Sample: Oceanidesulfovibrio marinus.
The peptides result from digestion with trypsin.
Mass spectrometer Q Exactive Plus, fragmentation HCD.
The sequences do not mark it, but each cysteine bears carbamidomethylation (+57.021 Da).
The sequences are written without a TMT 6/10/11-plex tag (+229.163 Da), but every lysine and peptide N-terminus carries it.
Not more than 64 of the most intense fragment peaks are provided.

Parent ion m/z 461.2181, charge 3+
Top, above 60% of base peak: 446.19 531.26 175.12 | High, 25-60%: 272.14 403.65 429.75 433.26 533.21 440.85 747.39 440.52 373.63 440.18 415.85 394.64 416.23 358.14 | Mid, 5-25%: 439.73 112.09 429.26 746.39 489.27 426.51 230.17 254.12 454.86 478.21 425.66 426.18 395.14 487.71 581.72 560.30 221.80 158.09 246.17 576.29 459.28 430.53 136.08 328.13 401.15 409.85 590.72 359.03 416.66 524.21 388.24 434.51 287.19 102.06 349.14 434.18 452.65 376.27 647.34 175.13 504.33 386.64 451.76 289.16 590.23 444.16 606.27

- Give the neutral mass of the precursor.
  1380.632 Da. Working: subtract the proton mass 1.00728 from the m/z, then multiply by 3.

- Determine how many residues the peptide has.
  11 amino acid residues.

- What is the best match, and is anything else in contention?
  GMAASEQGMDR (confidence 99%)

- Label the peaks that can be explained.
  y1 +R = 175.12 | y4 +GMD = 478.21 | y5 +Q = 606.27 | b1 +G = 287.19 | b3 +MA = 489.27 | b4 +A = 560.30 | b5 +S = 647.34 | y1-NH3 = 158.09 | y2-H2O = 272.14 | E immonium = 102.06 | R-NH3 immonium = 112.09 | cleaved tag = 230.17

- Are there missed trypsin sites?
  Zero.

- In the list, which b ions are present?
  b1, b3, b4 and b5.